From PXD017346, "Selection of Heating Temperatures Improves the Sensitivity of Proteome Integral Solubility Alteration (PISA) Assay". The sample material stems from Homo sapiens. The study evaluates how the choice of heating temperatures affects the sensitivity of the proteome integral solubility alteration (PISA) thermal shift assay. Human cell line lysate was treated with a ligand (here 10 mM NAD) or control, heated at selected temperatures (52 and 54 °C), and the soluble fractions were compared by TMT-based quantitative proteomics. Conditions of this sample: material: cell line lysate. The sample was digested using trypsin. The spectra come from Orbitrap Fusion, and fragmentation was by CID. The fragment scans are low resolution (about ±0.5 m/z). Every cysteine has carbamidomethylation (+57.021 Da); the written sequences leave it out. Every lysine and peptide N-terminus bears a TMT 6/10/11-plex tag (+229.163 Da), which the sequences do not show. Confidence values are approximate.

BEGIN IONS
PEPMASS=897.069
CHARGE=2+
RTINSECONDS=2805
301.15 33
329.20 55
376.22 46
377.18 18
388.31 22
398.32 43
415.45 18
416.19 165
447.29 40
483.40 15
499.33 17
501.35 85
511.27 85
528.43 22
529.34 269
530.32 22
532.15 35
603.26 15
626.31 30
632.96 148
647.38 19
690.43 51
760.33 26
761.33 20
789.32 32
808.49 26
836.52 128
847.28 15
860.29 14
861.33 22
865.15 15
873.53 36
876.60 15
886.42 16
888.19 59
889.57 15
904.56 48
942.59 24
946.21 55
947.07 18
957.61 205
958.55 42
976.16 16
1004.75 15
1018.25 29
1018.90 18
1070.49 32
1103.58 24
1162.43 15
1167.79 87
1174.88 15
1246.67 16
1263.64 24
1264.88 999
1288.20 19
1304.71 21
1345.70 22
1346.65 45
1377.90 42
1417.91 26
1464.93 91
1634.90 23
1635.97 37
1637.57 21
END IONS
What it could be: {"VSLPPIPAVSNIK": 0.99}
Mods: only the fixed ones
Elemental formula: C78[13C]8H147N17[15N]2O21
Theoretical neutral mass: 1792.1228 Da
Intensity explained: 75%
Species: Homo sapiens
Order taken from the database: P5-I6, P7-V9, S10-N11
Fragment annotation:
* 376.22 = y_1 +K
* 690.43 = y_4 +SNI
* 957.61 = y_7 +PAV
* 1167.79 = y_9 +PI
* 1264.88 = y_10 +P
* 632.96 = y_10^2
* 1377.90 = y_11 +L
* 1464.93 = y_12 +S
* 329.20 = b_1 +V
* 416.19 = b_2 +S
* 529.34 = b_3 +L
* 626.31 = b_4 +P
* 836.52 = b_6 +PI
* 1103.58 = b_9 +PAV
* 1304.71 = b_11 +SN
* 1417.91 = b_12 +I
* 398.32 = b_2-H2O
* 511.27 = b_3-H2O
* 301.15 = a_1
* 388.31 = a_2
* 501.35 = a_3
* 808.49 = a_6
* 888.19 = parent-H2O^2
* 530.32 = b_3+i
* 958.55 = y_7+i